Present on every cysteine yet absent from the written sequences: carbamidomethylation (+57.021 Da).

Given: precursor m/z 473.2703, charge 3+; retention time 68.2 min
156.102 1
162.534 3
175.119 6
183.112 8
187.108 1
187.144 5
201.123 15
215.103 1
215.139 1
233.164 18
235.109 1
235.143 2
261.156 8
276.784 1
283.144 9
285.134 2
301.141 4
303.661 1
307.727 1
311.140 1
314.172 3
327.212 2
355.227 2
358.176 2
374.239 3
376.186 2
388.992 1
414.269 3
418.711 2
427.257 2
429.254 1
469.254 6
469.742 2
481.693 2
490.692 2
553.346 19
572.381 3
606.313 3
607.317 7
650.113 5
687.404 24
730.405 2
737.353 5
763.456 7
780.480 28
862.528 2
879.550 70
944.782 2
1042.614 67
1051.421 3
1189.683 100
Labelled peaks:
- 175.12: y_1
- 553.35: y_5
- 355.23: y_6²⁺
- 780.48: y_7
- 879.55: y_8
- 1042.61: y_9
- 1189.68: y_10
- 376.19: b_3
- 763.46: y_7-NH3
- 862.53: y_8-NH3
- 358.18: b_3-H2O
- 201.12: a_2
- 283.14: int. FY-CO
- 311.14: int. FY
- 327.21: int. VAR
Putative IDs:
- EVFYVARPPLAR: 99%
Formula: C67H104N18O16 | Bond coverage: 7 of 11 | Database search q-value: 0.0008 | Measured neutral mass: 1416.789 Da

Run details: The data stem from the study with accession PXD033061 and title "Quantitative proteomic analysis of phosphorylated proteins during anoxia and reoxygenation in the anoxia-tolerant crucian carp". The origin of the sample is Carassius carassius. The sample: material: brain; extract: phosphopeptides (TiO2 enrichment). Proteins were subjected to digestion with trypsin. MS used: Q Exactive.